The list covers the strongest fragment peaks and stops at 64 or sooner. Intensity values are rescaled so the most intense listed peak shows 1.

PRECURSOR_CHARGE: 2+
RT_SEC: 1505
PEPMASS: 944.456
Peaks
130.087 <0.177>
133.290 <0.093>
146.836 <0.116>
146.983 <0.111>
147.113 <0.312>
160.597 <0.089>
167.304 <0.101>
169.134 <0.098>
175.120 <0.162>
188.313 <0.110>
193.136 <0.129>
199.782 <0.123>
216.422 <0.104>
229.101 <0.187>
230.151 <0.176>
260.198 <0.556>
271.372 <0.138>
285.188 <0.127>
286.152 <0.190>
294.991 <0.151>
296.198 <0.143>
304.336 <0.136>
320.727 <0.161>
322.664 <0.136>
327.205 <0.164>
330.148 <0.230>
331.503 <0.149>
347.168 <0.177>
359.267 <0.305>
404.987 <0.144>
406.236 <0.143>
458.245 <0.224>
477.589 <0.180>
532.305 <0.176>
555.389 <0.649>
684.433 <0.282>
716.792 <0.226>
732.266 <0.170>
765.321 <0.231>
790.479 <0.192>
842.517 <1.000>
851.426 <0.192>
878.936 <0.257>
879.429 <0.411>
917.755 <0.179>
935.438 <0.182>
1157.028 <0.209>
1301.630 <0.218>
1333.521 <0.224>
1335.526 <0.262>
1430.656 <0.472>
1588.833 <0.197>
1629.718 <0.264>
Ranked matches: {"MPTKEDEEEDEPVVIK": "99%"}
Matched intensity: 45%; Backbone bonds with an ion: 10 of 15; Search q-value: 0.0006; Source protein: Targeting protein for Xklp2 (TPX2, Q9ULW0); Organism: Homo sapiens; Residues the ladder does not order: D6-D10, P12-V13
Fragment assignments: y1-17 (130.087), y1 (147.113), b2 (229.101), y2 (260.198), int PVV (296.198), int PTK (327.205), b3 (330.148), y3 (359.267), b4 (458.245), y5 (555.389), y6 (684.433), b13^2 (765.321), y15^2 (878.936), y15^2+i (879.429), precursor-18^2 (935.438), y11 (1301.630), b11 (1333.521), y12 (1430.656)

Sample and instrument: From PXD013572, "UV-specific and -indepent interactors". The biological material was derived from Homo sapiens. The protease used was trypsin. Spectra from Q Exactive, fragmentation method HCD.